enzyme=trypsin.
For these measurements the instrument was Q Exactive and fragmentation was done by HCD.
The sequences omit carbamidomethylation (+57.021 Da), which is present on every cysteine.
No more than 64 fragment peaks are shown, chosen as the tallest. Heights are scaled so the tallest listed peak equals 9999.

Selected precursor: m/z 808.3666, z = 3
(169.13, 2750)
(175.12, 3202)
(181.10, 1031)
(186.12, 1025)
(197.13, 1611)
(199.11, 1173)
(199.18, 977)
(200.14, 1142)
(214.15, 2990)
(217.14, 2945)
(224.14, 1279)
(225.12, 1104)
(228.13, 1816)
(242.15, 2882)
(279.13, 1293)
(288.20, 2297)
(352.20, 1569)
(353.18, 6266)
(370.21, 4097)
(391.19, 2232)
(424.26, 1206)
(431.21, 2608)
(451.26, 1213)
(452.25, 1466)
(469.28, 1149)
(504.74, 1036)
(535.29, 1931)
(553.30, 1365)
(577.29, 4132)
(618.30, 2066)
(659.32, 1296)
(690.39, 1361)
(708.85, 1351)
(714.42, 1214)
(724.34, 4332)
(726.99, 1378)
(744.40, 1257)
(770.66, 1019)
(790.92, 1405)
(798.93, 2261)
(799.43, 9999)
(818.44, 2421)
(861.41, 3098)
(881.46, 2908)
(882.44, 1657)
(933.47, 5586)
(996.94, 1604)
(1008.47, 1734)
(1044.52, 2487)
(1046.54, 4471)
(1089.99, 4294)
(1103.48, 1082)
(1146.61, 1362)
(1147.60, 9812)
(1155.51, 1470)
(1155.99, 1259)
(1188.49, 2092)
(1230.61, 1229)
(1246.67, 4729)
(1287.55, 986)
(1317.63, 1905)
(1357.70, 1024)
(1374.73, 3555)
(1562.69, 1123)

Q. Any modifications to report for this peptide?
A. Negative.

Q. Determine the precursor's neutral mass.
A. (m/z − 1.00728) × 3 = 2422.078 Da.

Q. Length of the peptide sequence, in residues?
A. It has 18 residues.

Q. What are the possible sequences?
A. LMWNDRPCDVQFHFICER
ID confidence: 0.99

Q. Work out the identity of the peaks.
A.
y1 175.12
a2 217.14
y7^2+ 504.74
y9^2+ 618.30
y5 724.34
y16^3+ 726.99
y6 861.41
y15^2+ 996.94
y7 1008.47
y16^2+ 1089.99
y17^2+ 1155.51
b9 1188.49
b12 1562.69